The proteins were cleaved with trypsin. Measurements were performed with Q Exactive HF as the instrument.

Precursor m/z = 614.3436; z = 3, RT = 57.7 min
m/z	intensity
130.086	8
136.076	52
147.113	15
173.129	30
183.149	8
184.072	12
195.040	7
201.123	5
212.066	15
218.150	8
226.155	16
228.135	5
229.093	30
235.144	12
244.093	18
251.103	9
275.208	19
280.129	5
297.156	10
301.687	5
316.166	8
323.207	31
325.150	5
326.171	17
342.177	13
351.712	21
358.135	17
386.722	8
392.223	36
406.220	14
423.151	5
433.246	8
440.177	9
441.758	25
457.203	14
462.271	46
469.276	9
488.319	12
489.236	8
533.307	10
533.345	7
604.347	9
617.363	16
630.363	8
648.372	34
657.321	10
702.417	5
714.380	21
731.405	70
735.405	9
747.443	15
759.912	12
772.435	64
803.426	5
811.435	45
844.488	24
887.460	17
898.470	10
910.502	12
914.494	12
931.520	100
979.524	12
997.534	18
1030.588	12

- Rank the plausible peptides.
    PPKPLDYVSINENVKK (confident, 99%)

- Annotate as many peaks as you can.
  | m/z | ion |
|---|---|
| 130.09 | y_1-NH3 |
| 136.08 | imm. Y |
| 147.11 | y_1 |
| 173.13 | SI-CO internal |
| 201.12 | SI internal |
| 226.16 | PK internal |
| 228.14 | IN internal |
| 244.09 | NE internal |
| 275.21 | y_2 |
| 323.21 | b_3 |
| 326.17 | PLD internal |
| 358.14 | NEN internal |
| 406.22 | b_7^2 |
| 457.20 | NENV internal |
| 488.32 | y_4 |
| 489.24 | PLDY internal |
| 533.35 | b_5 |
| 617.36 | y_5 |
| 630.36 | b_6-H2O |
| 648.37 | b_6 |
| 714.38 | y_6-NH3 |
| 731.41 | y_6 |
| 759.91 | y_13^2 |
| 811.44 | b_7 |
| 844.49 | y_7 |
| 910.50 | b_8 |
| 914.49 | y_8-NH3 |
| 931.52 | y_8 |
| 979.52 | b_9-H2O |
| 997.53 | b_9 |
| 1030.59 | y_9 |

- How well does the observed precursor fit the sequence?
  The error is -0.3 ppm, given a calculated m/z of 614.3438.

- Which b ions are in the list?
  b3, b5, b6, b7, b8 and b9.